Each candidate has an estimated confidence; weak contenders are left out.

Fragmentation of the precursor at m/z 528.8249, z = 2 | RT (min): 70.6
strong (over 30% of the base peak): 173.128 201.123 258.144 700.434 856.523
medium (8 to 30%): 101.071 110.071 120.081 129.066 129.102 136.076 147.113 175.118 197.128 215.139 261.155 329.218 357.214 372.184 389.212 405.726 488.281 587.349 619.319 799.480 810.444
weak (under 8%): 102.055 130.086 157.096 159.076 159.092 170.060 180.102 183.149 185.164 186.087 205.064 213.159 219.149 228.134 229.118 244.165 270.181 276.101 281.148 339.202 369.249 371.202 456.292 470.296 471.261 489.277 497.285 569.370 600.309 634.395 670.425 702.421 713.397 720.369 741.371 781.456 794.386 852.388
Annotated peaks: y1 (147.113), y2 (261.155), y3 (389.212), y4 (488.281), y5 (587.349), y6 (700.434), y8 (856.523), b2 (201.123), b3 (258.144), b4 (357.214), b5 (470.296), b6 (569.370), y1-H2O (129.102), y1-NH3 (130.086), y3-H2O (371.202), y3-NH3 (372.184), b4-H2O (339.202), a2 (173.128), a4 (329.218), GV internal (157.096), VL-CO internal (185.164), VL internal (213.159), VQ internal (228.134), LGV internal (270.181), GVLV internal (369.249), immonium Q (101.071)
What it could be:
#1 SLGVLVVQNK	99%
Modified residues: none
Molecular formula: C47H85N13O14
Precursor mass error: +1.3 ppm
Intensity explained: 67%
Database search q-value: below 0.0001

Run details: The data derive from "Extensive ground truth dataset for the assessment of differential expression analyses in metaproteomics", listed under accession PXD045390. Protease for the digest: trypsin. Spectra were recorded on Orbitrap Exploris 480 using HCD fragmentation.